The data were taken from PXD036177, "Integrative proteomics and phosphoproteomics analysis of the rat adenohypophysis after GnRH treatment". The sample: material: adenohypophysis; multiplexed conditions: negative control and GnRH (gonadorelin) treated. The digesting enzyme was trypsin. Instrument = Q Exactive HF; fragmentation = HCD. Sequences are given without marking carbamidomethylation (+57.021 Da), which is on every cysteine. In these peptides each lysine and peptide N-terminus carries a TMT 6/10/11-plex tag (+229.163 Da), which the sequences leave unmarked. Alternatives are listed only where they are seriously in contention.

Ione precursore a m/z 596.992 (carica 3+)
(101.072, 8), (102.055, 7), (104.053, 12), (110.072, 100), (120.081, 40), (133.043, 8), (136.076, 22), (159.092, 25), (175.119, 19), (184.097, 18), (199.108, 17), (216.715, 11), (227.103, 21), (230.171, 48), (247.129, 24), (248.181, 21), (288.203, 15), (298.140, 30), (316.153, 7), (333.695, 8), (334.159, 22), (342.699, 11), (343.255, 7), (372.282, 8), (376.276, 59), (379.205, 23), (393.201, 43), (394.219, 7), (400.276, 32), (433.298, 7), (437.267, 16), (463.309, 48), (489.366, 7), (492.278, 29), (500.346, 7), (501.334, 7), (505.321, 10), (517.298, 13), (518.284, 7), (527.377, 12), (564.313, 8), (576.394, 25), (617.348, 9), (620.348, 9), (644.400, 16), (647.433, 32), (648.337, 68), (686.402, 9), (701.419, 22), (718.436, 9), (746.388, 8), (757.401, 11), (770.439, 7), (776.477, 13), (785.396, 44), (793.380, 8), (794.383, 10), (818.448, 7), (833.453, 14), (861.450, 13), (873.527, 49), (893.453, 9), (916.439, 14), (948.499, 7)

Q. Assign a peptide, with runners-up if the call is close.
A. TWMHMPEALSK
Certainty: near certain, 99%
Also possible: none in contention

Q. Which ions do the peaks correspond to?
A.
imm(E): 102.06
imm(M): 104.05
imm(H): 110.07
imm(W): 159.09
internal-PE-28: 199.11
internal-PE: 227.10
cleaved tag: 230.17
internal-PEA: 298.14
y1: 376.28
b4(2+): 393.20
y6(2+): 437.27
y2: 463.31
b2: 517.30
y3: 576.39
a3: 620.35
y4: 647.43
b3: 648.34
a4: 757.40
y5: 776.48
b4: 785.40
y6: 873.53
b5: 916.44

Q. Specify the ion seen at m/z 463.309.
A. It is y2 at m/z 463.309: the last 2 residues (SK), charge 1+.

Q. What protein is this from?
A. PTB domain-containing engulfment adapter protein 1 (Gulp1, Q5PQS4), residues 12 to 22.

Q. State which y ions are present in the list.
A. y1, y2, y3, y4, y5 and y6.

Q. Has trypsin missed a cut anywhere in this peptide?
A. Zero missed sites.